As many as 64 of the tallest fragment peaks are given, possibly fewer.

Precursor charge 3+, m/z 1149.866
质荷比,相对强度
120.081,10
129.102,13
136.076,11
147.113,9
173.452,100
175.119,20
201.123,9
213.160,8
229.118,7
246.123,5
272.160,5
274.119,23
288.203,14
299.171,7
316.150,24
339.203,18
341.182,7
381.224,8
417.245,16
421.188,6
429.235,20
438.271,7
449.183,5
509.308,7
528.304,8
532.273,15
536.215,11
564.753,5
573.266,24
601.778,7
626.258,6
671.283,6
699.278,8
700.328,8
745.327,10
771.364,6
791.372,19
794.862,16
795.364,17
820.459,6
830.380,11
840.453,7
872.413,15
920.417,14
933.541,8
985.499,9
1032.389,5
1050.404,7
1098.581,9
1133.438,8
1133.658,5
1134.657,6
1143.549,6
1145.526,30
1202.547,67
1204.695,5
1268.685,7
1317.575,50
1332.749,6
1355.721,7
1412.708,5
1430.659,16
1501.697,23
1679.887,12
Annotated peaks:
ion	m/z
y_1 +R	175.12
y_2 +I	288.20
y_3 +E	417.25
y_4 +D	532.27
y_6 +C(+57.02)V	791.37
y_7 +E	920.42
y_9 +PQ	1145.53
y_9++	573.27
y_10 +G	1202.55
y_10++	601.78
y_11 +D	1317.58
y_12 +L	1430.66
y_13 +A	1501.70
b_2 +SW	274.12
b_3 +F	421.19
b_4 +D	536.22
b_5 +Y	699.28
b_8 +GM(+15.99)F	1050.40
y_9-NH3++	564.75
b_8-H2O	1032.39
b_9-H2O	1133.44
a_2	246.12
a_5	671.28
TV internal	201.12
LD internal	229.12
TVA internal	272.16
QVA internal	299.17
PIQ internal	339.20
PIQV internal	438.27
WFD internal	449.18
PIQVA internal	509.31
Imm-F	120.08
Imm-Y	136.08
Best match: SWFDYGM(+15.99)FTPIQVASTVALDGPQEC(+57.02)VDEIR
Certainty: near certain
Could also be: -
PTMs: oxidation on M7 and carbamidomethylation on C25; Calculated mass: 3446.5799 Da; Matched intensity: 56%; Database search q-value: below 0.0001; Protein: Aspartate aminotransferase (SMUL_0229, A0AA86AIW2); Protein positions: 275-304; Measured neutral mass: 3446.576 Da; Residues whose order the peaks leave open: S1-W2, G6-F8, T9-V17, P22-Q23, C25-V26

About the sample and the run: The study covers Sulfurospirillum multivorans and Sulfurospirillum cavolei NBRC 109482. Experimental condition: material: cells; extract: crude extract, short SDS gel cleanup. Proteins were cut into peptides with trypsin. Precursors were fragmented using HCD; instrument: Orbitrap Fusion.